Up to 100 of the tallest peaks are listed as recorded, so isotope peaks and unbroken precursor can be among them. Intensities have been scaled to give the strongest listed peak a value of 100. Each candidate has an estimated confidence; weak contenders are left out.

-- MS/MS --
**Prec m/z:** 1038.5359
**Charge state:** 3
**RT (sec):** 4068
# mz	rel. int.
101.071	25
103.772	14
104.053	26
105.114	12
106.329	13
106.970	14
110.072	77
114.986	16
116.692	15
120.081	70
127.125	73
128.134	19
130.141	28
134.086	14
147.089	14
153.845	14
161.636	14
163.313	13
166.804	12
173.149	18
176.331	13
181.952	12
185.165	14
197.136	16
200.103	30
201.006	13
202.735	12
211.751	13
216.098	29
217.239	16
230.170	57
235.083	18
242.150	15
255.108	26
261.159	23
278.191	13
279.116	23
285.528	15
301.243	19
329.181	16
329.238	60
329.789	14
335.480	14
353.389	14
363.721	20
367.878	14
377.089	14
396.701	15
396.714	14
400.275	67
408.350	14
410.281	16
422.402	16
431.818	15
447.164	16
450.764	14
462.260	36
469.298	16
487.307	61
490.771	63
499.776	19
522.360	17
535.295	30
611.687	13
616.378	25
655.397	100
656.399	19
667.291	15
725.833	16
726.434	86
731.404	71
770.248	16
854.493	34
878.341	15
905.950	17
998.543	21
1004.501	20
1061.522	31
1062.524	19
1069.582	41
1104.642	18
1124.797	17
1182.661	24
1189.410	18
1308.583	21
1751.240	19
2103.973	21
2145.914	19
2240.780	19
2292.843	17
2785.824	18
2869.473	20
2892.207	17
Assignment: [TMT6plex]-VASPAAQSGAIFMVIENHGASDDRLVSAA
Conf.: probable, 90%
PTMs: a TMT 6/10/11-plex tag on the N-terminus
Elemental formula: C131[13C]4H218N37[15N]O44S
Calculated mass: 3112.5814 Da
Share of listed intensity explained: 54%
Bonds covered: 13 of 28
Cleavage: one end was not made by the enzyme
Residues whose order the peaks leave open: P4-A5, S8-G9, F12-H18, A20-D22, R24-A29
Peaks accounted for:
imm(Q): 101.071
imm(M): 104.053
imm(H): 110.072
imm(F): 120.081
reporter: 127.125
reporter: 128.134
reporter: 130.141
int(AQ): 200.103
int(QS): 216.098
cleaved tag: 230.170
int(GAI): 242.150
int(IF): 261.159
int(FM): 279.116
a1: 301.243
y4-H2O: 329.181
b1: 329.238
b2: 400.275
b3-H2O: 469.298
b3: 487.307
y6: 616.378
b5: 655.397
b5 isotope: 656.399
b6: 726.434
y7: 731.404
b7: 854.493
b9: 998.543
y10: 1004.501
y11: 1061.522
y11 isotope: 1062.524
b10: 1069.582
b11: 1182.661

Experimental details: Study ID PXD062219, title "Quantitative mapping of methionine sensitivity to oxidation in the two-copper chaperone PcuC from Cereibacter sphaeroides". Organism of origin: Cereibacter sphaeroides. Sample conditions: material: purified recombinant protein (PcuC). For digestion, trypsin was used. MS/MS acquired on Q Exactive.